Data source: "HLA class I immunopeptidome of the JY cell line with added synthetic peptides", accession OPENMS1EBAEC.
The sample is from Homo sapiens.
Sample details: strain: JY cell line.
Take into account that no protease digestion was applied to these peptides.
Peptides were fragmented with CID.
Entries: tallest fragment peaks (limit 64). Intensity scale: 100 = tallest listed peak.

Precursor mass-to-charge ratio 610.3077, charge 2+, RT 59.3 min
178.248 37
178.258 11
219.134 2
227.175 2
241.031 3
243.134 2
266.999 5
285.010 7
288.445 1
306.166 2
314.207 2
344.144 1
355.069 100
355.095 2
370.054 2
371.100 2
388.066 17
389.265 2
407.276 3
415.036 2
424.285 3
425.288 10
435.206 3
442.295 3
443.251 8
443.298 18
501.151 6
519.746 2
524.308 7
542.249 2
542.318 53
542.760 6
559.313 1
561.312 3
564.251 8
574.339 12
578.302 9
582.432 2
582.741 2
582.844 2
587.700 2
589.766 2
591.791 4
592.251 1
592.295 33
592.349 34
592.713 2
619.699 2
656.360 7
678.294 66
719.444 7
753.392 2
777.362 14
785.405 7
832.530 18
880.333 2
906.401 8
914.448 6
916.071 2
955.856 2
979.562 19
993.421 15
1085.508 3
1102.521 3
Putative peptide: SLLEVNEESTV (99%)
Modified residues: none | Error: +2.4 ppm | Bonds covered: 8 of 10 | From protein: Gamma-interferon-inducible protein 16 (IFI16, Q16666) | Residues: 269-279
Labelled peaks: 219.134 [y2]; 306.166 [y3]; 435.206 [y4]; 564.251 [y5]; 678.294 [y6]; 777.362 [y7]; 906.401 [y8]; 314.207 [b3]; 443.251 [b4]; 542.318 [b5]; 656.360 [b6]; 785.405 [b7]; 914.448 [b8]; 1102.521 [b10]; 524.308 [b5-H2O]; 1085.508 [b10-NH3]